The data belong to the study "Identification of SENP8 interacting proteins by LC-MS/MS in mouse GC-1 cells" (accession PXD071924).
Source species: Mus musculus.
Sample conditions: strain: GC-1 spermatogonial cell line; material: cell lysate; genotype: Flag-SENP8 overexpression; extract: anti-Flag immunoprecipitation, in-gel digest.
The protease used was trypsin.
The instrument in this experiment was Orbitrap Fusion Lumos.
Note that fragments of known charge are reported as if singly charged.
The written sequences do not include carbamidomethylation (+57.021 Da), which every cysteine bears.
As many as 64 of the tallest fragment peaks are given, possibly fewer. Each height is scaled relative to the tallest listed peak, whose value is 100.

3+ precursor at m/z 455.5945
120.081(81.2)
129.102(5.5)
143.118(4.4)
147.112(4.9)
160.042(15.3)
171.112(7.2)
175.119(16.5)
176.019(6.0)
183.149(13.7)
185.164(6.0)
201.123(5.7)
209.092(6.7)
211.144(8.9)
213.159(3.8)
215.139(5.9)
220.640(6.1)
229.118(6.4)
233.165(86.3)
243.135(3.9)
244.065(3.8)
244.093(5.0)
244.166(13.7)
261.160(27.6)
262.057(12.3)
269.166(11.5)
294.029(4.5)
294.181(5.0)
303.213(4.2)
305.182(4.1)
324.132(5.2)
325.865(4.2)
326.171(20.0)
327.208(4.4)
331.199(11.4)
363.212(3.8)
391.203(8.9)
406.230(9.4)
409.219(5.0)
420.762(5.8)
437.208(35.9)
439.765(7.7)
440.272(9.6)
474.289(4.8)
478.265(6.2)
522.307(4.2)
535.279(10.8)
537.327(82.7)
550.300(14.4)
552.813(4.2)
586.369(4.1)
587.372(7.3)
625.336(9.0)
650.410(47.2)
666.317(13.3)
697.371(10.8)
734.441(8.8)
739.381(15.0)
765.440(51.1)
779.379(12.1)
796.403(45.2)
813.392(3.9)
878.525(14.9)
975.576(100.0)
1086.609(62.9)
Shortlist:
* FLEPLDLPHKR (99%)
Modified residues: none
Mass error: +0.3 ppm
Bond coverage: 9 of 10
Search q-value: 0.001
Protein: Sentrin-specific protease 8 (Senp8, Q9D2Z4)
Protein positions: 74-84
Organism: Mus musculus
Precursor neutral mass: 1363.762 Da
Cleavage: one end was not made by the enzyme
Peak identities:
- 120.081: F immonium
- 175.119: y1
- 183.149: internal-PL-CO
- 201.123: internal-LD-CO
- 211.144: internal-PL
- 215.139: internal-LE-CO
- 220.640: y3++
- 229.118: internal-LD
- 233.165: a2
- 243.135: internal-LE
- 261.160: b2
- 269.166: y4++
- 303.213: y2
- 325.865: y8+++
- 326.171: internal-PLD
- 363.212: internal-PHK
- 439.765: y7++
- 440.272: y3
- 537.327: y4
- 552.813: y9++
- 650.410: y5
- 765.440: y6
- 878.525: y7
- 975.576: y8
- 1086.609: y9-H2O